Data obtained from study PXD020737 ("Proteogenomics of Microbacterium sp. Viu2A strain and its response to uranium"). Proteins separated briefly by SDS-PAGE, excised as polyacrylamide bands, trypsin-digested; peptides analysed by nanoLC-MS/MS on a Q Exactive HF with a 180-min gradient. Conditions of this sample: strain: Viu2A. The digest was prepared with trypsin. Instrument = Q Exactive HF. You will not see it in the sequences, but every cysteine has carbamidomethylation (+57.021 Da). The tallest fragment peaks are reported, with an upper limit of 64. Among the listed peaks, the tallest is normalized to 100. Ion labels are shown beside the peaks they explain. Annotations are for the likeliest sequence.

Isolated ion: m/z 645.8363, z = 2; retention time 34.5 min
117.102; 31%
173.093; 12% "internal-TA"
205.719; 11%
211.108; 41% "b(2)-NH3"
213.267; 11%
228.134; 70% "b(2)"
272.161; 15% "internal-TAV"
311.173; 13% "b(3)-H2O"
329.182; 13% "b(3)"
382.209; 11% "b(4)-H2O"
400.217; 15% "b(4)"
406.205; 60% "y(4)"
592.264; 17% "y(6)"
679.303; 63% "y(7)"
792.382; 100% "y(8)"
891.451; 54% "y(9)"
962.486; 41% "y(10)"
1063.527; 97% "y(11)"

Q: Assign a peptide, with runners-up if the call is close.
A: VQTAVLSADGSSR
ID confidence: almost certain

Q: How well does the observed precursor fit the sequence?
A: That is an error of +0.4 ppm, since the calculated m/z is 645.8360.

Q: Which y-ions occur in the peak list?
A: y4, y6, y7, y8, y9, y10 and y11.

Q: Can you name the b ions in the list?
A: b2, b3 and b4.

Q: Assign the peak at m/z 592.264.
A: m/z 592.264 corresponds to y(6), i.e. the last 6 residues (ADGSSR), charge 1+.